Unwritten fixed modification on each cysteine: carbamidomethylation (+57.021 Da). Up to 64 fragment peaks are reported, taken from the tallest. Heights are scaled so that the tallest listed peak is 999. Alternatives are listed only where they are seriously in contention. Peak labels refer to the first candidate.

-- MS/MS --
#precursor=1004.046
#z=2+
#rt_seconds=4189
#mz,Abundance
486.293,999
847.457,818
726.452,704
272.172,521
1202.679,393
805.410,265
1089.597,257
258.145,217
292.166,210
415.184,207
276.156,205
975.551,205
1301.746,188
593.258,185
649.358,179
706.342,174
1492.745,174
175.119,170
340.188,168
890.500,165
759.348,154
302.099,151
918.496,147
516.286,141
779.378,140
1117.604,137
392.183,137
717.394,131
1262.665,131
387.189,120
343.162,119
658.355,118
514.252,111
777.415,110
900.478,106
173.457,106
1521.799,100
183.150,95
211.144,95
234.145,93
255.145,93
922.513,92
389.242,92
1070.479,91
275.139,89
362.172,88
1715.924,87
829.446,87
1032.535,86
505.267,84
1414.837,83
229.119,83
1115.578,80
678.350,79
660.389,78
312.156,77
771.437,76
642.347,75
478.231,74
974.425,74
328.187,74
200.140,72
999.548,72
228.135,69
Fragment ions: 276.156 (y2 +EK); 389.242 (y3 +L); 486.293 (y4 +P); 649.358 (y5 +Y); 847.457 (y7 +PT); 975.551 (y8 +K); 1089.597 (y9 +N); 1202.679 (y10 +L); 1301.746 (y11 +V); 1414.837 (y12 +L); 1715.924 (y15 +GED); 922.513 (y16++ +K); 292.166 (b2 +YK); 478.231 (b4 +GE); 593.258 (b5 +D); 706.342 (b6 +L); 805.410 (b7 +V); 918.496 (b8 +L); 1032.535 (b9 +N); 1521.799 (b13); 258.145 (y2-H2O); 829.446 (y7-H2O); 275.139 (b2-NH3); 900.478 (b8-H2O); 678.350 (a6); 777.415 (a7); 890.500 (a8); 183.150 (internal-PL-CO); 200.140 (internal-LN-CO); 211.144 (internal-PL); 228.135 (internal-LN); 229.119 (internal-DL); 302.099 (internal-GED); 328.187 (internal-DLV); 340.188 (internal-PLE); 362.172 (internal-PTY); 415.184 (internal-GEDL)
First choice: YKGEDLVLNKPTYPLEK
Conf.: 0.99
Formula: C93H147N21O28
Share of listed intensity explained: 63%
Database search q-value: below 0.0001
From protein: ABC transporter, ATP-binding protein (rbsA, D5RDK3)
Position in protein: 333-349

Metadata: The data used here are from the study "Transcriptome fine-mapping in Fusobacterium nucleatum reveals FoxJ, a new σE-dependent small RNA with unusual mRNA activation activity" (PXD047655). The analysed material came from Fusobacterium nucleatum subsp. nucleatum ATCC 23726. Sample details: strain: ATCC 23726; material: cells; genome: NZ_CP028109.1. Protein digestion was performed with trypsin. Acquisition details: instrument Orbitrap Fusion, fragmentation HCD.